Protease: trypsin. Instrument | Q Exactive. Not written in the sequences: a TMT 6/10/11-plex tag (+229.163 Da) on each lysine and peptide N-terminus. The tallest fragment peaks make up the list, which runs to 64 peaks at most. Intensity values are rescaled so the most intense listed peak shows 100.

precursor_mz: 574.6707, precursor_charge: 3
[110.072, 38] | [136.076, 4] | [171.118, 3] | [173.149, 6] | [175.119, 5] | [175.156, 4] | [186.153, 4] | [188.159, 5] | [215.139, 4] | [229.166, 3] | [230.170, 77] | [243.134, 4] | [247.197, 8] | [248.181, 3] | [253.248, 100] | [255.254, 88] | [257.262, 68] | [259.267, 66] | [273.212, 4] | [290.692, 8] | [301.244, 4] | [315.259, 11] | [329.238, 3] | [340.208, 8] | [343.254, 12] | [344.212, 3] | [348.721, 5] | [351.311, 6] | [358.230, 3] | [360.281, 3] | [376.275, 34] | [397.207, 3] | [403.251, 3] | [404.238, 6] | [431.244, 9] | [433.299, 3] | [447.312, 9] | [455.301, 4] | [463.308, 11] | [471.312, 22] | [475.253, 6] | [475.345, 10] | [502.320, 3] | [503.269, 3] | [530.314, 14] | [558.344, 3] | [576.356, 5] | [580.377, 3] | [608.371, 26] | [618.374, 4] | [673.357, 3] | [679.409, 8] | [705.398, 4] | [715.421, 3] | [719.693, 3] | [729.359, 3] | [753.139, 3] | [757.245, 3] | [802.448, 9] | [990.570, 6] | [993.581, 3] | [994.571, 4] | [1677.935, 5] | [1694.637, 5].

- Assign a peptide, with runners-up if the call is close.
  - LQHAQLPEEAK, probability 99%

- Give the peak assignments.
  immonium H 110.072
tag ion 230.170
a_1 315.259
b_4 2+ 340.208
b_1 343.254
y_1 376.275
b_5 2+ 404.238
y_2 447.312
b_2 471.312
y_3-H2O 558.344
y_3 576.356
a_3 580.377
b_3 608.371
b_4 679.409
y_4 705.398
y_5 802.448

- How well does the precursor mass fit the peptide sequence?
  The m/z should be 574.6699 in theory, so the error is +1.5 ppm.